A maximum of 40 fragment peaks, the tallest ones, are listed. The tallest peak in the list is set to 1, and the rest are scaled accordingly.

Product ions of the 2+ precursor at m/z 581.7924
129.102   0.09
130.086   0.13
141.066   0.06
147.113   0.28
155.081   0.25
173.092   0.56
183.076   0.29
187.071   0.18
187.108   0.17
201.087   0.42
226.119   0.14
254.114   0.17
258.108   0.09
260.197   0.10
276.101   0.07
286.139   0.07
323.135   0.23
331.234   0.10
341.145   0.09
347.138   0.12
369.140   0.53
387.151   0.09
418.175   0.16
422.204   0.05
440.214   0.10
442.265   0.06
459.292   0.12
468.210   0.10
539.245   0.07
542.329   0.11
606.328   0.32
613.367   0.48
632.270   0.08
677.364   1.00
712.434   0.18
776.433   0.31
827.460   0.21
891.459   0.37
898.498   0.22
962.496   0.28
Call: EAADVAM(+15.99)QAIK [high]
Backbone bonds with an ion: 9 of 10
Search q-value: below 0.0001
Residues whose order the peaks leave open: E1-A2
Annotated peaks:
m/z 677.364: y6
m/z 173.092: a2
m/z 369.140: b4-H2O
m/z 613.367: y6-CH4SO
m/z 201.087: b2
m/z 891.459: y8
m/z 606.328: y5
m/z 776.433: y7
m/z 183.076: b2-H2O
m/z 147.113: y1
m/z 962.496: y9
m/z 898.498: y9-CH4SO
m/z 827.460: y8-CH4SO
m/z 187.071: internal-AD
m/z 712.434: y7-CH4SO
m/z 254.114: b3-H2O
m/z 418.175: internal-AM(+15.99)QA
m/z 130.086: y1-NH3
m/z 459.292: y4
m/z 347.138: internal-AM(+15.99)Q
m/z 542.329: y5-CH4SO
m/z 331.234: y3
m/z 260.197: y2
m/z 468.210: b5-H2O
m/z 387.151: b4
m/z 258.108: internal-AAD
m/z 129.102: y1-H2O
m/z 286.139: internal-ADV
m/z 539.245: b6-H2O
m/z 276.101: internal-M(+15.99)Q
m/z 442.265: y4-NH3

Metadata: Material from Entamoeba histolytica HM-1:IMSS was analysed. Sample conditions: strain: HM-1:IMSS; material: trophozoites; genotype: empty vector (pEhEx-HA mock); treatment: DSP crosslinking; medium: BIS medium; extract: anti-HA co-immunoprecipitation eluate. Enzyme: trypsin. Spectrometer: Orbitrap Fusion Lumos.